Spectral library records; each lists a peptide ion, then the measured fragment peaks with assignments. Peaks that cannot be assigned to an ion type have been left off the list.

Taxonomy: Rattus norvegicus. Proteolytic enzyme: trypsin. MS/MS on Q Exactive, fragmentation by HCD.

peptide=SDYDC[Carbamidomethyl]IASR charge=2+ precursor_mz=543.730
158.092 89 (y1-NH3),
159.076 61 (int AS),
175.071 243 (a2),
175.119 585 (y1),
203.067 274 (b2),
251.103 276 (int DY-CO),
262.151 187 (y2),
279.097 198 (int DY),
333.189 594 (y3),
348.115 66 (b3-H2O),
439.131 77 (int YDC[Carbamidomethyl]),
446.272 299 (y4),
606.304 808 (y5),
721.328 999 (y6),
884.392 524 (y7)
Chance of being right: 99%

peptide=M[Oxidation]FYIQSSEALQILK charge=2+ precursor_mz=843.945
147.112 295 (y1),
231.114 147 (b2-CH4SO),
242.187 147 (y2-H2O),
260.197 182 (y2),
267.117 662 (a2),
288.120 94 (int SEA),
295.111 901 (b2),
373.282 89 (y3),
394.176 208 (b3-CH4SO),
440.165 78 (b3-H2O),
458.175 999 (b3),
501.341 111 (y4),
901.537 81 (y8),
1099.602 254 (y10-NH3),
1100.610 348 (y10-NH3 M+1),
1116.632 298 (y10),
1229.718 274 (y11)
Chance of being right: 99%

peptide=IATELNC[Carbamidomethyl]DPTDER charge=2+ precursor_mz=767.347
157.134 168 (a2),
158.092 29 (y1-NH3),
173.092 92 (int AT),
175.119 190 (y1),
185.129 313 (b2),
203.102 153 (int TE-CO),
213.087 72 (int DP),
228.135 69 (int LN),
231.098 272 (int TE),
243.133 43 (int EL),
268.165 144 (b3-H2O),
275.078 33 (int NC[Carbamidomethyl]),
284.124 123 (int ATE-H2O),
286.177 116 (b3),
302.136 129 (int ATE),
304.161 489 (y2),
344.182 89 (int TEL),
387.222 69 (a4),
390.107 55 (int NC[Carbamidomethyl]D),
397.207 177 (b4-H2O),
415.219 197 (b4),
419.187 65 (y3),
510.293 42 (b5-H2O),
520.236 33 (y4),
617.288 999 (y5),
732.313 231 (y6),
892.342 357 (y7),
917.393 34 (b8),
989.355 72 (y8-NH3),
1006.387 709 (y8),
1102.448 40 (y9-NH3),
1119.468 429 (y9),
1230.501 50 (y10-H2O),
1248.499 133 (y10),
1349.570 173 (y11),
1420.604 64 (y12)
Chance of being right: 99%